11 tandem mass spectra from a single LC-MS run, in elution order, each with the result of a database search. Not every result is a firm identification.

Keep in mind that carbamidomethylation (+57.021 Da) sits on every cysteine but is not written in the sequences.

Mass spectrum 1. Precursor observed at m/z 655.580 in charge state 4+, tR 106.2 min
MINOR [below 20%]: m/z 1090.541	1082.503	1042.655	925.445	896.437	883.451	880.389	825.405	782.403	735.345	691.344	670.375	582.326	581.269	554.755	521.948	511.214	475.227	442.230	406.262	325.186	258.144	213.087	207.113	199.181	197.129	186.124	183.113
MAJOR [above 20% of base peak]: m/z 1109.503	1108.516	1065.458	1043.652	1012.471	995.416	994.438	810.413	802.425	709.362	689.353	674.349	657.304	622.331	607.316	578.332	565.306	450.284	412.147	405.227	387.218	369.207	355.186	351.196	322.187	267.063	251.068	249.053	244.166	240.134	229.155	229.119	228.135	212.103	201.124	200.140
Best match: KEMYKTDLEKDIISDTSGDFRK (prob. 90%)
Modifications: none; Molecular formula: C113H183N29O40S; Calculated monoisotopic mass: 2618.2898 Da
Matched peaks:
240.134,b2-18
258.144,b2
355.186,y6^2
450.284,y3
565.306,y4
622.331,y5
691.344,b11^2
709.362,y6
810.413,y7
896.437,b15-18^2
925.445,y8
1012.471,y9
1108.516,y10-17

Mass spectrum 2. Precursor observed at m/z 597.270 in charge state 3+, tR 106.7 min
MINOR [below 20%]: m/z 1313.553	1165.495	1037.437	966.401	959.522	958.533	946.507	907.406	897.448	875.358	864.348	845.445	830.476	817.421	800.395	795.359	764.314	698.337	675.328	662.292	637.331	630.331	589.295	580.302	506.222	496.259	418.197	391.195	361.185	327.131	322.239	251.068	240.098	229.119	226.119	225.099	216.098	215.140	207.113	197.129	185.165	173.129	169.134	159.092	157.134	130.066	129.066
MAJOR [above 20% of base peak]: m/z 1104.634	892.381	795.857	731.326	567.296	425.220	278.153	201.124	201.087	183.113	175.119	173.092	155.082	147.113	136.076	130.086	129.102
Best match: AEQAERYEDMAAFMK (prob. 99%)
Modifications: none; Molecular formula: C76H116N20O26S2; Calculated monoisotopic mass: 1788.7811 Da; From protein: 14-3-3 protein sigma (SFN, P31947); Residues: 13-27; Species: Homo sapiens
Matched peaks:
129.102,y1-18
130.086,y1-17
136.076,Imm-Y
147.113,y1
173.092,a2
201.087,b2
278.153,y2
425.220,y3
496.259,y4
567.296,y5
698.337,y6
731.326,y12^2
795.359,y13^2
795.857,y13^2 M+1

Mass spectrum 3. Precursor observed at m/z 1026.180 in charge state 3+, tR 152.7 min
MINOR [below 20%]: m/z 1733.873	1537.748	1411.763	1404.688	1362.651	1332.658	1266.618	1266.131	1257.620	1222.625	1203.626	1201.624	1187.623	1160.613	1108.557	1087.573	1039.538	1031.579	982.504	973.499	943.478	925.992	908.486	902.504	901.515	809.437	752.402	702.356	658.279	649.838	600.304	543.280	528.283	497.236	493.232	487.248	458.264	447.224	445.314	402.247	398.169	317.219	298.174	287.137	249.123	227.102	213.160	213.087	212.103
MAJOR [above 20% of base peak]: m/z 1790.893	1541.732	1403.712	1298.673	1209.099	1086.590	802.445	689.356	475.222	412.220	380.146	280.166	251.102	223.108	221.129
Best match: (carb)-MVRAAASSSPERSYELPDGQVITIGNER (prob. 90%)
Modifications: carbamylation on the N-terminus; Molecular formula: C128H210N40O46S; Calculated monoisotopic mass: 3075.5044 Da; From protein: Beta-actin-like protein 2 (ACTBL2, Q562R1); Residues: 228-255; Species: Homo sapiens
Matched peaks:
287.137,y2-17
380.146,SYE internal
398.169,PDGQ internal
412.220,b3-18
475.222,y4
493.232,SYEL internal
497.236,PDGQV internal
649.838,y12^2
689.356,y6
802.445,y7
901.515,y8
1086.590,y10
1201.624,y11
1209.099,y22-17^2
1298.673,y12
1411.763,y13
1790.893,y16

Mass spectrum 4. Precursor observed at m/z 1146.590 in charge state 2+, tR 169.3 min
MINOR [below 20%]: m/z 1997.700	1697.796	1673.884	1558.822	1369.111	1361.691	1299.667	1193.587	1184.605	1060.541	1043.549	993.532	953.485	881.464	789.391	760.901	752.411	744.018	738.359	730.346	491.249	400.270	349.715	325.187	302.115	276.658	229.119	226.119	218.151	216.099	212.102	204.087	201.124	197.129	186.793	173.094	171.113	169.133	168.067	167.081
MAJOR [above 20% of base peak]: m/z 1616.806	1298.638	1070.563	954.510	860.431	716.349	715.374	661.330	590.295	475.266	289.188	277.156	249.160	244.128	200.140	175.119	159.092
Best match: LYVDKN(deam)FINNPLAQADWAAK (prob. 45%); alternatively LYVDKNFINNPLAQADWAAK selected as M+1 (prob. 35%); alternatively LYVDKNFIN(deam)NPLAQADWAAK (prob. 20%)
From protein: Myosin-9 (MYH9, P35579); Residues: 10-29; Species: Homo sapiens
Matched peaks (top candidate):
159.092,Imm-W
200.140,y2-18
201.124,y2-17
212.102,NP internal
218.151,y2
244.128,DK internal
249.160,a2
277.156,b2
289.188,y3
302.115,DW internal
325.187,NPL internal
475.266,y4
491.249,b4
590.295,y5
661.330,y6
789.391,y7
860.431,y8
1070.563,y10
1184.605,y11
1298.638,y12
1558.822,y14

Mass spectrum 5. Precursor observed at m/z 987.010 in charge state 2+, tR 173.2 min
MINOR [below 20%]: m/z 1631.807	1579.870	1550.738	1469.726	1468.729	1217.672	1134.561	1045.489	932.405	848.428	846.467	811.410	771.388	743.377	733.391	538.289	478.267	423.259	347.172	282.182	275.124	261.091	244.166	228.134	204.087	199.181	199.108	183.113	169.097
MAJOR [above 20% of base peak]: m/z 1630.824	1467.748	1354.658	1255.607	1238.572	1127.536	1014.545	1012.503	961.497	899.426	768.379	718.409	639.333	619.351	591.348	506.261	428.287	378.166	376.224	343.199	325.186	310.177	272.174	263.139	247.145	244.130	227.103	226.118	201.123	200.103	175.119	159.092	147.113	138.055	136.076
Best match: KDVYIVQDLMETDLYK (prob. 90%)
Modifications: none; Molecular formula: C89H141N19O29S; Calculated monoisotopic mass: 1971.9863 Da; From protein: Mitogen-activated protein kinase 1 (MAPK1, P28482); Residues: 99-114; Species: Homo sapiens
Matched peaks:
136.076,Imm-Y
147.113,y1
226.118,b2-18
227.103,b2-17
228.134,VQ internal
244.130,b2
261.091,ME internal
263.139,VY internal
310.177,y2
325.186,b3-18
343.199,b3
376.224,VYI internal
378.166,DVY internal
423.259,y3
478.267,a4
506.261,b4
538.289,y4
591.348,a5
619.351,b5
639.333,y5
718.409,b6
768.379,y6
846.467,b7
899.426,y7
961.497,b8
1012.503,y8
1127.536,y9
1238.572,y10-17
1255.607,y10
1354.658,y11
1467.748,y12
1550.738,b13
1630.824,y13

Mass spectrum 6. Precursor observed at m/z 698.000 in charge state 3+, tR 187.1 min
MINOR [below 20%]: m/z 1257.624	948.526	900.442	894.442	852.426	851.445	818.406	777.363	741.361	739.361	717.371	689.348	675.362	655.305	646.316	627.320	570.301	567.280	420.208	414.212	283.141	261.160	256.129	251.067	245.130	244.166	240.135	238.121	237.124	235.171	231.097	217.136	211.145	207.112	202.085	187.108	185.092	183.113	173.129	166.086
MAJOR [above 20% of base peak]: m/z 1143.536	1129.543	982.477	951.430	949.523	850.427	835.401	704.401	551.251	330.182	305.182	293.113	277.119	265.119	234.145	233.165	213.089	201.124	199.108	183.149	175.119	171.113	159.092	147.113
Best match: YETPTGWKFFGNLMDASK (prob. 99%)
Modifications: none; Molecular formula: C97H138N22O28S; Calculated monoisotopic mass: 2090.9772 Da; From protein: Phosphoglucomutase-1 (PGM1, P36871); Residues: 353-370; Species: Homo sapiens
Matched peaks:
147.113,y1
159.092,Imm-W
234.145,y2
238.121,PTG-18 internal
256.129,PTG internal
265.119,a2
293.113,b2
305.182,y3
420.208,y4
551.251,y5
570.301,PTGWK internal
646.316,y6-18
717.371,PTGWKF internal
835.401,y8
900.442,y16^2
982.477,y9
1129.543,y10
1257.624,y11

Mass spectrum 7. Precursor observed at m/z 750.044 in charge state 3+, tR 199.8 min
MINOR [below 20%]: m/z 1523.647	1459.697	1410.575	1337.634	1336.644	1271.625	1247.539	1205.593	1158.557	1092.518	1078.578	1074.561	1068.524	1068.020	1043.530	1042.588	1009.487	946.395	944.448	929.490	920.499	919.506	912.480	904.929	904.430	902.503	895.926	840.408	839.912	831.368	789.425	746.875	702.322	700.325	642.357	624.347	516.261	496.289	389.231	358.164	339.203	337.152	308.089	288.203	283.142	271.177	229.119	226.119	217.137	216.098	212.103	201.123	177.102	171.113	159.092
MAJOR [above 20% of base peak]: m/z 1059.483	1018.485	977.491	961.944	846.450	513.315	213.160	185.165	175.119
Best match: LVLDEADRMLDMGFEPQIR (prob. 99%)
Modifications: none; Molecular formula: C97H158N26O31S2; Calculated monoisotopic mass: 2247.1028 Da
Matched peaks:
175.119,y1
185.165,a2
201.123,LD-28 internal
213.160,b2
226.119,PQ internal
229.119,LD internal
271.177,y2-17
288.203,y2
339.203,PQI internal
358.164,LDE internal
496.289,y4-17
513.315,y4
516.261,DRML internal
624.347,y5-18
642.357,y5
746.875,y12^2
789.425,y6
839.912,y14^2
840.408,y14^2 M+1
846.450,y7
904.430,y15^2
904.929,y15^2 M+1
912.480,b8
961.944,y16^2
977.491,y8
1009.487,y17-18^2
1018.485,y17^2
1043.530,b9
1068.020,y18^2
1068.524,y18^2 M+1
1092.518,y9
1205.593,y10
1271.625,b11
1336.644,y11
1459.697,b13

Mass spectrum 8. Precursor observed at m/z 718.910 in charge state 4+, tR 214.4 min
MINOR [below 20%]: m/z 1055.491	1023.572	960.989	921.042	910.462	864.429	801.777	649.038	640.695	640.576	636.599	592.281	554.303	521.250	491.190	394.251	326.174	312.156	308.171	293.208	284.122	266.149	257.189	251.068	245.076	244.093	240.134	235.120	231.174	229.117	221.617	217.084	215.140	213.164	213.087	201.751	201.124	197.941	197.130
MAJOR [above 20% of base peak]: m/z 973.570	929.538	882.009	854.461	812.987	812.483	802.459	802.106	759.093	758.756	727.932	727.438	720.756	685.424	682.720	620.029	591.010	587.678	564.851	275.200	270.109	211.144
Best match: (ac)-IRGTEDITSPHGIPLDLLDRVMIIR (prob. 90%)
Modifications: acetylation on the N-terminus; Molecular formula: C126H214N36O38S; Calculated monoisotopic mass: 2871.5640 Da; From protein: RuvB-like 1 (RUVBL1, Q9Y265); Residues: 338-362; Species: Homo sapiens
Matched peaks:
308.171,HGI internal
394.251,y6^2
564.851,y9^2
587.678,y15^3
620.029,y16^3
649.038,y17^3
682.720,y18^3
727.438,y12^2
758.756,y20^3
759.093,y20^3 M+1
801.777,y21^3
802.106,y21^3 M+1
812.483,y14^2
812.987,y14^2 M+1
854.461,y23^3
864.429,b16-17^2
910.462,b8-18
929.538,y16^2
1023.572,y18^2

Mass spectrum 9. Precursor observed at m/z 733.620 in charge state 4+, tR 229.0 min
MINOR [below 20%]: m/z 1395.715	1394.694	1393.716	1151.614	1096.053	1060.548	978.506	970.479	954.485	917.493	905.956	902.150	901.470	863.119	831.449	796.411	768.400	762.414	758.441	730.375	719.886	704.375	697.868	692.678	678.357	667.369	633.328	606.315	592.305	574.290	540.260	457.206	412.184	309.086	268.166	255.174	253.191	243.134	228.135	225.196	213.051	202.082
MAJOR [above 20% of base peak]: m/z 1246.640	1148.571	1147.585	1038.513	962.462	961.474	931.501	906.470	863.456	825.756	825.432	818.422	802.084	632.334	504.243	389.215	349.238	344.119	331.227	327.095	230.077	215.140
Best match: NDNIATLLHQSSDKFVSELWKDVDR selected as M+1 (prob. 55%); alternatively NDNIATLLHQ(deam)SSDKFVSELWKDVDR (prob. 30%)
The 1 Da shift has two readings: isotope or deamidation.
From protein: Myosin-9 (MYH9, P35579); Residues: 593-617; Species: Homo sapiens
Matched peaks (top candidate):
202.082,a2
213.051,b2-17
215.140,TL internal
228.135,NI internal
230.077,b2
243.134,EL internal
327.095,b3-17
344.119,b3
389.215,y3
457.206,b4
504.243,y4
574.290,y9^2
632.334,y5
692.678,y17^3
730.375,y18^3
818.422,y6
825.432,y21^3
863.119,y22^3
863.456,y22^3 M+1
905.956,y15^2
931.501,y7
961.474,y16-17^2
1038.513,y17^2
1060.548,y8
1147.585,y9
1151.614,y19^2
1246.640,y10
1393.716,y11

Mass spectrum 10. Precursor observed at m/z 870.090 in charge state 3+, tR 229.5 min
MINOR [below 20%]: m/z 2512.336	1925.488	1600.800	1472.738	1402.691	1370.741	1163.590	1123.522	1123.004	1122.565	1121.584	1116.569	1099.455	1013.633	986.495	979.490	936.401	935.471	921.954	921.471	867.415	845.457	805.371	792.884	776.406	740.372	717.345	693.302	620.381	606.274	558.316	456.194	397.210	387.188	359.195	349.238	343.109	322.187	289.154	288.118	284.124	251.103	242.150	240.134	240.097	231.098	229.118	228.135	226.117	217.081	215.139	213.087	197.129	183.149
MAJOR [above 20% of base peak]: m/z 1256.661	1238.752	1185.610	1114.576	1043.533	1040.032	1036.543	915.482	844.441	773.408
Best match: LYSDTELQ(deam)QCLAAAQAASQHVFR (prob. 30%); alternatively LYSDTELQQCLAAAQAASQHVFR selected as M+1 (prob. 30%); alternatively LYSDTELQQ(deam)CLAAAQAASQHVFR (prob. 30%)
From protein: Exosome complex component RRP46 (EXOSC5, Q9NQT4); Residues: 200-222; Species: Homo sapiens
Matched peaks (top candidate):
322.187,y2
558.316,y4
773.408,y6
844.441,y7
915.482,y8
1043.533,y9
1114.576,y10
1185.610,y11
1256.661,y12

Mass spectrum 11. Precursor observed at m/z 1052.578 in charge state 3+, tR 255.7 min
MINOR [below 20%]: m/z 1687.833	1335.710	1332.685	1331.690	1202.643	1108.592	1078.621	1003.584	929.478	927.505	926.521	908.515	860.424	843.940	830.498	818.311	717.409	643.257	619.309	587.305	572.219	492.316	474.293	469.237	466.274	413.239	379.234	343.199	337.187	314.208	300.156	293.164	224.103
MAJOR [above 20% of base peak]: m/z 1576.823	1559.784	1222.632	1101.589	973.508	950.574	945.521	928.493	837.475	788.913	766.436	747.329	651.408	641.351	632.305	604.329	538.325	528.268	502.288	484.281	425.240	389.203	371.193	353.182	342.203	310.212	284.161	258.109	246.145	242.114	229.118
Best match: ISTSLPVLDLIDAIQPGSINYDLLKTENL (prob. 90%)
Modifications: none; Molecular formula: C142H235N33O47; Calculated monoisotopic mass: 3154.7013 Da; From protein: Plastin-2 (LCP1, P13796); Residues: 546-574; Species: Homo sapiens
Matched peaks:
224.103,PGS-18 internal
229.118,y2-17
242.114,PGS internal
246.145,y2
284.161,b3-18
300.156,IDA internal
310.212,LPV internal
342.203,LDL internal
371.193,b4-18
389.203,b4
413.239,LIDA internal
425.240,PVLD internal
474.293,a5
484.281,b5-18
502.288,b5
538.325,PVLDL internal
587.305,y5-17
604.329,y5
632.305,PGSINY internal
651.408,PVLDLI internal
717.409,y6
788.913,y14^2
830.498,y7
843.940,y15-18^2
908.515,b9-18
926.521,b9
927.505,y8-18
928.493,y8-17
945.521,y8
1108.592,y9
1222.632,y10
1335.710,y11
1559.784,y14-17
1576.823,y14

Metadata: Biological source: Homo sapiens. The sample: material: colon mucosa biopsy (sigmoid); clinical group: ulcerative colitis (non-inflamed tissue); method: nanoLC C18, Q Exactive Plus, positive DDA, label-free. Fragmentation was done with HCD.